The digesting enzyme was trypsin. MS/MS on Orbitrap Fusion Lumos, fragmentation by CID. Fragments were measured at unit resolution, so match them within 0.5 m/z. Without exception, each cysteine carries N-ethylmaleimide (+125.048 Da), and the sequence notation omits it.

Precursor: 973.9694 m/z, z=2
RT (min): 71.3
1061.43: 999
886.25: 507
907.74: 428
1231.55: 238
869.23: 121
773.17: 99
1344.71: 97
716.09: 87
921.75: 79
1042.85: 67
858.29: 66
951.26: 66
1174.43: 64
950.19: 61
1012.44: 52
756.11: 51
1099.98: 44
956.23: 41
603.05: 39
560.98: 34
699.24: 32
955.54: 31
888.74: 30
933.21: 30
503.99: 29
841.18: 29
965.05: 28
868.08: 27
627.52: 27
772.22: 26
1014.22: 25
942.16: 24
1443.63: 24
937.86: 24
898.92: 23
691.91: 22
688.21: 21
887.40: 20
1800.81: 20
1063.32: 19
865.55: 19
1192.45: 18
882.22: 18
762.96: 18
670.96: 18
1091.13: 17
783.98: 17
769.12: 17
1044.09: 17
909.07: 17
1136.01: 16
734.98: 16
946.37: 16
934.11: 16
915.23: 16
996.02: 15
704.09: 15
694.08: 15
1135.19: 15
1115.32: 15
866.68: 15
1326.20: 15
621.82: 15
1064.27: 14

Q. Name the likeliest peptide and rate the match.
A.
* NPYEVLGIPSNASDDEVK, 99%

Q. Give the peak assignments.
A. 691.91 y6+ | 1061.43 y10+ | 1174.43 y11+ | 1231.55 y12+ | 1344.71 y13+ | 1443.63 y14+ | 503.99 b4+ | 603.05 b5+ | 716.09 b6+ | 773.17 b7+ | 886.25 b8+ | 907.74 y17-H2O++ | 699.24 b6-NH3+ | 756.11 b7-NH3+ | 869.23 b8-NH3+ | 688.21 a6+ | 858.29 a8+ | 887.40 b8+ isotope

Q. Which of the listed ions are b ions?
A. b4, b5, b6, b7 and b8.

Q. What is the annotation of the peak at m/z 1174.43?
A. m/z 1174.43: y11+, the last 11 residues (IPSNASDDEVK), charge 1+.